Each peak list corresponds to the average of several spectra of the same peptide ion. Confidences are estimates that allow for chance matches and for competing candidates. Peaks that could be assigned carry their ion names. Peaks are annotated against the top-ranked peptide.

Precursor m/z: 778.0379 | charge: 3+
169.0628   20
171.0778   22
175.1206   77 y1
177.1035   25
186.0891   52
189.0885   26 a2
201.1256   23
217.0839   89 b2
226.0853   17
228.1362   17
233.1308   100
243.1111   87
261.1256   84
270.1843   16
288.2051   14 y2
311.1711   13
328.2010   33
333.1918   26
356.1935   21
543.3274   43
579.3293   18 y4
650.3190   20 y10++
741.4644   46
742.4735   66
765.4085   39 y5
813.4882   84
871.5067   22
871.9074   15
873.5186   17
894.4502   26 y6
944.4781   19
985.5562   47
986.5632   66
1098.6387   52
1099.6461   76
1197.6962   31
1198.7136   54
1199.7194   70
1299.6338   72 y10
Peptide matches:
- TDLPYVENTPGNHEWYQLR: probable, 90%
PTMs: none | Matched intensity: 23% | Order taken from the database: T1-D2, L3-T9, P10-H13, Y16-Q17

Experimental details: The sample derives from Escherichia coli. Fragmentation method: HCD.